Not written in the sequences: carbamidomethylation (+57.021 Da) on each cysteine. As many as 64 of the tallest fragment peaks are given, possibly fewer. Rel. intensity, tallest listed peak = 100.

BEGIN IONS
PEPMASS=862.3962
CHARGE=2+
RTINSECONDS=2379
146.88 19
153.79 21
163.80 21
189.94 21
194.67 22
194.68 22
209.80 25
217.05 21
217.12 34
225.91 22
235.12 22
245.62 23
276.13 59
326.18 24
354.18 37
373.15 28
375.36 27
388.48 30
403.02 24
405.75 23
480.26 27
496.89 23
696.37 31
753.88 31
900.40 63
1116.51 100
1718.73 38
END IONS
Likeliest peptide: GAFFANPCYTQIHPT
Confidence: 90%
Modified residues: only the fixed ones
Monoisotopic mass: 1722.7824 Da
Precursor mass error: -2.7 ppm
Bond coverage: 5 of 14
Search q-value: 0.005
Protein: succinate dehydrogenase (Fjoh_0676, A5FM52)
Location: 254-268
Protein's organism: Flavobacterium johnsoniae
Neutral mass: 1722.778 Da
Specificity: one end was not made by the enzyme
Fragment annotation: y2 (217.12); b3 (276.13); y3 (354.18); internal TQIH (480.26); y6 (696.37); y9 (1116.51)

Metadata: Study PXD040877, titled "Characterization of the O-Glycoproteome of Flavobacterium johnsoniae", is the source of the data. The analysed material came from Flavobacterium johnsoniae UW101. Sample details: strain: UW101; extract: SDS-PAGE gel bands, trypsin digest. Digestion protease: trypsin. What were the spectra measured on? Orbitrap Fusion Lumos.